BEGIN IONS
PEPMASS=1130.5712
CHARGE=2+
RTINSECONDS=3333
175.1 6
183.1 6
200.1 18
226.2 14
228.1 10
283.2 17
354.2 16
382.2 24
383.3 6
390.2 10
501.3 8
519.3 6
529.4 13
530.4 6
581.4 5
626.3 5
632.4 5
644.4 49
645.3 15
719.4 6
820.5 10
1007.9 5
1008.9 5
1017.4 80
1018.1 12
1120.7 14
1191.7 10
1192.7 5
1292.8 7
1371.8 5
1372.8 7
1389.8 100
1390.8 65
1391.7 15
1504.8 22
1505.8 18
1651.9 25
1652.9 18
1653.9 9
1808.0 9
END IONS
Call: NIPGAGVFDPTASNVTSLESQR 99%
Modifications: none
Monoisotopic mass: 2259.1131 Da
Bond coverage: 15 of 21
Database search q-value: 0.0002
Taxon: Trypanosoma brucei
Neutral mass: 2259.128 Da
Residues the ladder does not order: N1-I2, P3-G4, G6-V7, S13-V15, S20-Q21
Assignments: y1 = 175.1; a2 = 200.1; b2 = 228.1; a4 = 354.2; b4 = 382.2; b4 isotope = 383.3; y3 = 390.2; y4-H2O = 501.3; y4 = 519.3; a7 = 581.4; y5 = 632.4; y6 = 719.4; y7 = 820.5; y20 2+ = 1017.4; y10 = 1120.7; y11 = 1191.7; y11 isotope = 1192.7; y12 = 1292.8; y13-H2O = 1371.8; y13-NH3 = 1372.8; y13 = 1389.8; y13 isotope = 1390.8; y14 = 1504.8; y14 isotope = 1505.8; y15 = 1651.9; y15 isotope = 1652.9; y17 = 1808.0

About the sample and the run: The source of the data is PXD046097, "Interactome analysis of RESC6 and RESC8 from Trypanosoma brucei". Species: Trypanosoma brucei. The study asks how the organizer protein RESC14 shapes protein interactions within the RNA editing substrate binding complex in Trypanosoma brucei mitochondria. RESC6 and RESC8 were TurboID-tagged in a RESC14 RNAi background, biotinylated mitochondrial proteins were pulled down with streptavidin, and the parental 29-13 cells served as the negative control. The proteins underwent trypsin digestion. Mass spectrometer Orbitrap Fusion Lumos, fragmentation HCD. Low-resolution MS/MS; allow 0.5 m/z on fragment masses.